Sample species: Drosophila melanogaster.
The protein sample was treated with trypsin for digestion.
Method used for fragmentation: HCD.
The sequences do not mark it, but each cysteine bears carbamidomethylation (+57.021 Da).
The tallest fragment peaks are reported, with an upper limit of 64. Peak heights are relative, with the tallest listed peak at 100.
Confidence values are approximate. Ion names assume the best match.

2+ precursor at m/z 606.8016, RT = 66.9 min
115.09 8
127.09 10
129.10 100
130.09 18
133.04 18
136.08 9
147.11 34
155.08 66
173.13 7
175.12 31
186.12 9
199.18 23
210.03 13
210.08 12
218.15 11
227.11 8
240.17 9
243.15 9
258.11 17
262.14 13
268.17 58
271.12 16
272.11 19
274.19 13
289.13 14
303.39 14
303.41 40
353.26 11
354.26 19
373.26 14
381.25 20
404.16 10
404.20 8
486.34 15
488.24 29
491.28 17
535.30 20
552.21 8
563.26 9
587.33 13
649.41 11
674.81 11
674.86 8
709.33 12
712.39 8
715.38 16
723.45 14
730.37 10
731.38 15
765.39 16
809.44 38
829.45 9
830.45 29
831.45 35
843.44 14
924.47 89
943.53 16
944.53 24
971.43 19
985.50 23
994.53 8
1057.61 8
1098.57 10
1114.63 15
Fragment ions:
  175.12 y1 +R
  274.19 y2 +V
  373.26 y3 +V
  486.34 y4 +I
  649.41 y5 +Y
  809.44 y6 +C
  924.47 y7 +D
  289.13 b2 +CK
  404.16 b3 +D
  271.12 b2-H2O
  272.11 b2-NH3
  133.04 a1
  552.21 internal DCYI
  136.08 Y immonium
Rank 1: CKDCYIVVR 0.99
Calculated monoisotopic mass: 1211.5791 Da | Observed mass: 1211.589 Da | Residues the ladder does not order: C1-K2